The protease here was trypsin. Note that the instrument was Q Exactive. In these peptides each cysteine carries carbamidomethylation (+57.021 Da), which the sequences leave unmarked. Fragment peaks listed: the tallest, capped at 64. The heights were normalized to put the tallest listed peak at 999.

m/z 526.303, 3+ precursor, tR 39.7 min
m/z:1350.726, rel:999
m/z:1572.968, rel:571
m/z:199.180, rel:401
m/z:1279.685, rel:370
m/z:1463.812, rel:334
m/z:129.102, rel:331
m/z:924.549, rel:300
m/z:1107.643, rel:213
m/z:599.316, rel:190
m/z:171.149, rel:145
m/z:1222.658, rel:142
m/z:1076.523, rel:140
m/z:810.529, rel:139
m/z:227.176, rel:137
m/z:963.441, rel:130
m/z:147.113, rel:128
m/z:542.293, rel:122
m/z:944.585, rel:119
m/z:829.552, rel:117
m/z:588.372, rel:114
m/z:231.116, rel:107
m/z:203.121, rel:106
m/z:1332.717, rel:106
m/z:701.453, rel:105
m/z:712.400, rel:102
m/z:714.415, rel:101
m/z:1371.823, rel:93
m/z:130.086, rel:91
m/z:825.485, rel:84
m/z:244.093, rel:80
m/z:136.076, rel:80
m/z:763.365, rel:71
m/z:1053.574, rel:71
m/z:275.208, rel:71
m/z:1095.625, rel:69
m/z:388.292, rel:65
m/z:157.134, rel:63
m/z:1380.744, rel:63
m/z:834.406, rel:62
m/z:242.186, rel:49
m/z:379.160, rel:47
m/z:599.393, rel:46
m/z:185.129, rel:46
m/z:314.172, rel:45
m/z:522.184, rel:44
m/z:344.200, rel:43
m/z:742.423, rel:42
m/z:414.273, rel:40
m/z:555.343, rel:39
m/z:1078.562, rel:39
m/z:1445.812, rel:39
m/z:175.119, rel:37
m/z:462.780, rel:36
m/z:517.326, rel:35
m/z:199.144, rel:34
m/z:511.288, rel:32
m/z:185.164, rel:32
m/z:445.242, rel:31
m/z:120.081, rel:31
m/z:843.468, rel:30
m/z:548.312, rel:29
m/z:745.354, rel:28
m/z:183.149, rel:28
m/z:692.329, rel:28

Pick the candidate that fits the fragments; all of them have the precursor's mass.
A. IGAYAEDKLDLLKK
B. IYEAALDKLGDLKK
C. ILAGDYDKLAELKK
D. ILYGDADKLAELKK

Answer: C, ILAGDYDKLAELKK.

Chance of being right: 99%
Ions assigned: 129.102 -> y1-H2O, 130.086 -> y1-NH3, 136.076 -> imm(Y), 147.113 -> y1, 157.134 -> int(LA-CO), 185.129 -> int(LA), 199.180 -> a2, 227.176 -> b2, 242.186 -> int(KL), 244.093 -> int(AGD), 275.208 -> y2, 388.292 -> y3, 588.372 -> y5, 701.453 -> y6, 829.552 -> y7, 944.585 -> y8, 1107.643 -> y9, 1222.658 -> y10, 1279.685 -> y11, 1332.717 -> y12-H2O, 1350.726 -> y12, 1445.812 -> y13-H2O, 1463.812 -> y13
Probably mixed in: VVDGLGNPIDGKGPIK/3 at m/z 526.97, with 199.144 -> b2, 314.172 -> b3, 414.273 -> y4, 714.415 -> y7, 924.549 -> y9, 1380.744 -> y14